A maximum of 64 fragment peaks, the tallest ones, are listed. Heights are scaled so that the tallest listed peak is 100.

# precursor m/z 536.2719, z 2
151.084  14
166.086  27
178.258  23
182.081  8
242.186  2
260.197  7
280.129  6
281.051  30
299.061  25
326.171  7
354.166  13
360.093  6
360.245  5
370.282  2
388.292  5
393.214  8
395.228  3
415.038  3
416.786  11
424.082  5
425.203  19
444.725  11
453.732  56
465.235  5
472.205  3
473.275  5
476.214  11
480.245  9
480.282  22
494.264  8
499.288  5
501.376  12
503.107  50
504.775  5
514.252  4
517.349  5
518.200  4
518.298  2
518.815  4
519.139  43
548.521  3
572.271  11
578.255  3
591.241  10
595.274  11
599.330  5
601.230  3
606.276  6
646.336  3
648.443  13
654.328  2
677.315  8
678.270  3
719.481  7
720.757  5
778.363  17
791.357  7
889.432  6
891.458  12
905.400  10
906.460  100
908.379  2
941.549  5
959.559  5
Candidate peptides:
1) (+42.01)-AASELYTKF: uncertain, 40%
2) AASELYTK(+42.01)F: outside chance, 20%
Too few site-determining ions to place the modification firmly.
Annotation (first sequence):
- y1, 166.086
- y3, 395.228
- b8-H2O²⁺, 444.725
- b8²⁺, 453.732
- b5, 514.252
- b6, 677.315
- b7, 778.363
- b8-NH3, 889.432
- b8, 906.460
Further peaks fit a co-eluting peptide: AEFQDSLNF, 2+, precursor 535.74. Ions: y2 280.129, y3 393.214, b4 476.214, y4 480.245, b5 591.241, y5 595.274, b6 678.270, b7 791.357, b8 905.400

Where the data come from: Biological source: Homo sapiens. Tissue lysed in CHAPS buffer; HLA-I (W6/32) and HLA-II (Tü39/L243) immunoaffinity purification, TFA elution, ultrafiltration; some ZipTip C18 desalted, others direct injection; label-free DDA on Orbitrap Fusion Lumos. Sample details: material: brain tumor tissue; clinical group: medulloblastoma; extract: HLA class I immunoprecipitation (W6/32). No protease was used to prepare these peptides. The fragmentation method was CID, and the measurements were made on Orbitrap Fusion Lumos.